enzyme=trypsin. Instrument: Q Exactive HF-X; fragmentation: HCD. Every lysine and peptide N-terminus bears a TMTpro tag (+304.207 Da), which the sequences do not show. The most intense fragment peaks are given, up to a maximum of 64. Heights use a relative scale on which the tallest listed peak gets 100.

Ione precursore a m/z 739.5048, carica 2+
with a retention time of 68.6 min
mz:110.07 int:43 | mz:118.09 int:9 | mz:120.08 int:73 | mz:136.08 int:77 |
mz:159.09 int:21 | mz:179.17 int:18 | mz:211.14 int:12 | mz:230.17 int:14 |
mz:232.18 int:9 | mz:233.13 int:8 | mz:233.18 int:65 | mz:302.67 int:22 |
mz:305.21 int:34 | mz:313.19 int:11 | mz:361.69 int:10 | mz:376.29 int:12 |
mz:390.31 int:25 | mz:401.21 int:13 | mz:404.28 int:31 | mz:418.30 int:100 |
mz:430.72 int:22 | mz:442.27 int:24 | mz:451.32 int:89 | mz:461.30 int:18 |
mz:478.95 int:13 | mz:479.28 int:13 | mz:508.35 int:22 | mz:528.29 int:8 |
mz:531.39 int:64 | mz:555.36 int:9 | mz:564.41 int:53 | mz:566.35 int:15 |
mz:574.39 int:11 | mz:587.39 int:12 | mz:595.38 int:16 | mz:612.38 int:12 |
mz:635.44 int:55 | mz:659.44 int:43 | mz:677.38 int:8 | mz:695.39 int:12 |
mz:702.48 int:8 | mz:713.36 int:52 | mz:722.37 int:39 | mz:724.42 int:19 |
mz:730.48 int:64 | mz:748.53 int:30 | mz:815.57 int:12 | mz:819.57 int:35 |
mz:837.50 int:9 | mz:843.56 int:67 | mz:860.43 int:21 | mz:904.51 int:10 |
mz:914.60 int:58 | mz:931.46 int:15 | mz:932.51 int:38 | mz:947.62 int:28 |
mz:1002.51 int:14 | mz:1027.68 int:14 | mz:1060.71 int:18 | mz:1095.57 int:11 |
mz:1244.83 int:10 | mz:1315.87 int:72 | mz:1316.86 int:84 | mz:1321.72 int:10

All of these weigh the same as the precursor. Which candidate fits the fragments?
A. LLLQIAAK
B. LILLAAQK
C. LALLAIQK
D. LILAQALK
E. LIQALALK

The peptide is LIQALALK (E). Match counts for b and y ions: 6 for A, 6 for B, 4 for C, 10 for D and 14 for E.

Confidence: 99%
Peak annotations: 451.32 is y1 +K | 564.41 is y2 +L | 635.44 is y3 +A | 748.53 is y4 +L | 819.57 is y5 +A | 947.62 is y6 +Q | 1060.71 is y7 +I | 418.30 is b1 +L | 531.39 is b2 +I | 659.44 is b3 +Q | 730.48 is b4 +A | 843.56 is b5 +L | 914.60 is b6 +A | 1027.68 is b7 +L | 390.31 is a1 | 702.48 is a4 | 815.57 is a5 | 313.19 is int(IQA) | 305.21 is whole tag